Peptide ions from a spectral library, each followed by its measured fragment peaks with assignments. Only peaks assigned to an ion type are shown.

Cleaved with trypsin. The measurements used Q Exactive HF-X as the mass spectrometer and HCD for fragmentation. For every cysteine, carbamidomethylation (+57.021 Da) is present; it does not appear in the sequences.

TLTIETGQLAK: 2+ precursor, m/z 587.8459
101.073 8 immonium Q
129.104 8 y1-H2O
147.115 8 y1
187.147 100 a2
197.131 7 b2-H2O
200.142 20 y2-H2O
215.142 36 b2
218.154 4 y2
298.180 11 b3-H2O
316.191 10 b3
331.238 4 y3
516.324 7 y5
578.835 11 parent-H2O++
617.370 18 y6
728.405 5 y7-H2O
746.413 36 y7
827.426 5 b8-NH3
859.500 16 y8
960.549 41 y9
Confidence in the match: very strong

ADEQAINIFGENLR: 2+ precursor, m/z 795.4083
101.073 9 immonium Q
102.057 9 immonium E
120.083 11 immonium F
175.121 11 y1
187.074 22 b2
316.120 13 b3
402.251 14 y3
444.178 24 b4
515.216 41 b5
588.319 41 y5
628.303 10 b6
735.388 79 y6
848.475 27 y7
855.434 9 b8
962.518 100 y8
1075.603 54 y9
1146.640 38 y10
Confidence in the match: very strong

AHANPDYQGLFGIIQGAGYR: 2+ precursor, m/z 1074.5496
110.073 9 immonium H
120.083 8 immonium F
136.078 4 immonium Y
175.121 9 y1
181.111 12 a2
209.106 100 b2
262.133 7 b3-H2O
280.144 68 b3
284.200 6 internal GII
323.150 9 internal HAN
366.193 14 a4
376.176 4 b4-H2O
394.188 82 b4
491.242 4 b5
523.270 21 y5
606.271 15 b6
651.330 18 y6
764.414 23 y7
769.335 12 b7
877.502 5 y8
877.958 8 y16++
878.461 10 y16++ isotope
897.393 15 b8
934.522 27 y9
954.409 4 b9
1039.029 9 y19++
1039.529 13 y19++ isotope
1066.037 18 parent-NH3++
1067.509 12 b10
1081.593 27 y10
1194.678 6 y11
1214.567 10 b11
1251.700 34 y12
1271.586 5 b12
1379.756 14 y13
1384.680 6 b13
1542.821 18 y14
1657.865 4 y15
1754.911 37 y16
1868.965 9 y17
1939.997 7 y18
Confidence in the match: very strong